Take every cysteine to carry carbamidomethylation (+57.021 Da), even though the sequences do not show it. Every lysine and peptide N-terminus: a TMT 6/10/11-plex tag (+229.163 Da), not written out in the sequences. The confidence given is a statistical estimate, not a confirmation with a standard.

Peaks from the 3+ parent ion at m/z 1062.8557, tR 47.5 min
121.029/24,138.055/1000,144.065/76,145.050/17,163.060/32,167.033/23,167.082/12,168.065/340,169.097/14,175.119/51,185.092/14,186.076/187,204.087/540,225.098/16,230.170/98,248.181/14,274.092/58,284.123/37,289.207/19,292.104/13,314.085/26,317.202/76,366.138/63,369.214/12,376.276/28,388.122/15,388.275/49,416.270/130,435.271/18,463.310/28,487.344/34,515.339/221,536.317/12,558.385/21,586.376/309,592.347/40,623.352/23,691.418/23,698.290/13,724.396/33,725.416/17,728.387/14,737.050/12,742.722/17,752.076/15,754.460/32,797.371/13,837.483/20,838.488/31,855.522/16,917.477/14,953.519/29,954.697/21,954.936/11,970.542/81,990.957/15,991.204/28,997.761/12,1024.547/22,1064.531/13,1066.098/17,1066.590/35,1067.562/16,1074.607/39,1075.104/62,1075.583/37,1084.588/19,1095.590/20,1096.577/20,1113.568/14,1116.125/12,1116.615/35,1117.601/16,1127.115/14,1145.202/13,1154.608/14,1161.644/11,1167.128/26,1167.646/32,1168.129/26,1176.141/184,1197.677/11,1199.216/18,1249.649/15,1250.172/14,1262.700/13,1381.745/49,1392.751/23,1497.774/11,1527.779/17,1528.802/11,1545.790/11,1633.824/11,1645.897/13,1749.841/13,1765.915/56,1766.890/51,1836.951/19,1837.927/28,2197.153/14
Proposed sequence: SVVAPATDGGLNLTSTFLR carrying about 1038 Da of N-glycan of unsettled composition
Confidence in the match: 0.90
Fragment ions: 138.06 [HexNAc fragment oxonium]; 144.07 [HexNAc fragment oxonium]; 168.07 [HexNAc-2H2O oxonium]; 169.10 [AP internal]; 175.12 [y1]; 186.08 [HexNAc-H2O oxonium]; 204.09 [HexNAc oxonium]; 230.17 [intact tag]; 289.21 [a1]; 317.20 [b1]; 366.14 [HexHexNAc oxonium]; 388.28 [a2]; 416.27 [b2]; 435.27 [y3]; 487.34 [a3]; 515.34 [b3]; 536.32 [y4]; 558.39 [a4]; 586.38 [b4]; 623.35 [y5]; 724.40 [y6]; 754.46 [b6]; 837.48 [y7]; 855.52 [b7]; 970.54 [b8]; 1074.61 [Y0(2+)]; 1075.10 [Y0(2+) M+1]; 1084.59 [b10]; 1176.14 [Y1(2+)]; 1197.68 [b11]; 1545.79 [y15-NH3]

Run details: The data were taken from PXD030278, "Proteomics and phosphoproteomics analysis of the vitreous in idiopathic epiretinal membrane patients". Species: Homo sapiens. The sample: material: vitreous humor. Proteolytic enzyme: trypsin. Acquired on Orbitrap Exploris 480 with HCD.